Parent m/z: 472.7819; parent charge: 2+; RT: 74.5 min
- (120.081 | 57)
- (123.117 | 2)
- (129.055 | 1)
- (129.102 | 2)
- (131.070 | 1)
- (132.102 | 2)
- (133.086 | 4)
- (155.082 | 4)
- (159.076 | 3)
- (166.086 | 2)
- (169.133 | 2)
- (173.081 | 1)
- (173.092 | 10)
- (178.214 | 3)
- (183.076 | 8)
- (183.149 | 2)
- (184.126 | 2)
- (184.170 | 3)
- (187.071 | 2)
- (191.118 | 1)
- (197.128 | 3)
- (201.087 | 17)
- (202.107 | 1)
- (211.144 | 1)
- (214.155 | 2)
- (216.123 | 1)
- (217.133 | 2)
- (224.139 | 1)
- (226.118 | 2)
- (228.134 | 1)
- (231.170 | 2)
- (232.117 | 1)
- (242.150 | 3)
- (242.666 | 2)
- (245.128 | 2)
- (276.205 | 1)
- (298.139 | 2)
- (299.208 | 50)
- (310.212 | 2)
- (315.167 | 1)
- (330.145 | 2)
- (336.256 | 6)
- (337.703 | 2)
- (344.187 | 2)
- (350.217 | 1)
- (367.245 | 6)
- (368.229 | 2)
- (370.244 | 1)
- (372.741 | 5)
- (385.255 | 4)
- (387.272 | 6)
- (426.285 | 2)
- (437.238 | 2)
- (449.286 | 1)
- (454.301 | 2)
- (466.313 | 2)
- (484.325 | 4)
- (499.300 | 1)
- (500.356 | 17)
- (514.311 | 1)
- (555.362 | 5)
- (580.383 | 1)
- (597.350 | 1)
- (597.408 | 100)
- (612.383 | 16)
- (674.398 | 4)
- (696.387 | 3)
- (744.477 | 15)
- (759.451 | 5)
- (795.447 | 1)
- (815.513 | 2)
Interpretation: EAFPLRVI
Confidence: 99%
PTMs: none | Precursor error: +0.2 ppm | Matched intensity: 73% | Backbone bonds with an ion: 7 of 7 | Species: Homo sapiens | Measured neutral mass: 943.549 Da
Interpreted peaks: 120.081 immonium F; 132.102 y_1+; 173.092 a_2+; 183.076 b_2-H2O+; 183.149 PL-CO internal; 201.087 b_2+; 211.144 PL internal; 217.133 FP-CO internal; 231.170 y_2+; 245.128 FP internal; 299.208 y_5++; 330.145 b_3-H2O+; 367.245 PLR internal; 370.244 y_3-NH3+; 372.741 y_6++; 387.272 y_3+; 466.313 PLRV internal; 500.356 y_4+; 514.311 FPLR internal; 580.383 y_5-NH3+; 597.408 y_5+; 696.387 b_6-H2O+; 744.477 y_6+; 795.447 b_7-H2O+; 815.513 y_7+
Looks chimeric with: DAFGGLPRL (2+), giving 187.071 b_2+; 385.255 y_3+; 555.362 y_5+; 612.383 y_6+; 759.451 y_7+

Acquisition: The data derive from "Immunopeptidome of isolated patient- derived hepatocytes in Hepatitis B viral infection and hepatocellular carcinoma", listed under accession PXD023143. Source species: Homo sapiens. Experimental condition: extract: HLA-I bound peptides (immunoprecipitation). The peptides were analyzed without enzymatic digestion. The measurements used Orbitrap Fusion Lumos as the mass spectrometer and HCD for fragmentation.